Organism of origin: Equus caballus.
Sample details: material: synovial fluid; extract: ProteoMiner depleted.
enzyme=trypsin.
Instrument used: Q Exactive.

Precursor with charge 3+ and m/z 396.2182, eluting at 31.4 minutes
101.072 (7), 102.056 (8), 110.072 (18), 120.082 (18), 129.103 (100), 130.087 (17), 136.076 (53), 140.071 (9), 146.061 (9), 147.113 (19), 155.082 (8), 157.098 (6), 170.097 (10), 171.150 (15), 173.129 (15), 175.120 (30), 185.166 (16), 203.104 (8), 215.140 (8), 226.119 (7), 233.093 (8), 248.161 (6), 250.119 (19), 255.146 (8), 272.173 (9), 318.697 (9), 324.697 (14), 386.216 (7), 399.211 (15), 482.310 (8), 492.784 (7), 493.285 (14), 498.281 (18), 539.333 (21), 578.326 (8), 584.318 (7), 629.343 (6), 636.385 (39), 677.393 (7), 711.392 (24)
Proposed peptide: NYVVGGVVSHR, leaning
Fragment annotation:
101.072 7 ?
102.056 8 ?
110.072 18 imm(H)
120.082 18 ?
129.103 100 ?
130.087 17 ?
136.076 53 imm(Y)
140.071 9 ?
146.061 9 ?
147.113 19 ?
155.082 8 ?
157.098 6 ?
170.097 10 ?
171.150 15 ?
173.129 15 ?
175.120 30 y1
185.166 16 ?
203.104 8 ?
215.140 8 ?
226.119 7 ?
233.093 8 ?
248.161 6 ?
250.119 19 a2
255.146 8 ?
272.173 9 ?
318.697 9 ?
324.697 14 ?
386.216 7 ?
399.211 15 y3
482.310 8 ?
492.784 7 ?
493.285 14 ?
498.281 18 y4
539.333 21 ?
578.326 8 ?
584.318 7 ?
629.343 6 ?
636.385 39 ?
677.393 7 ?
711.392 24 y7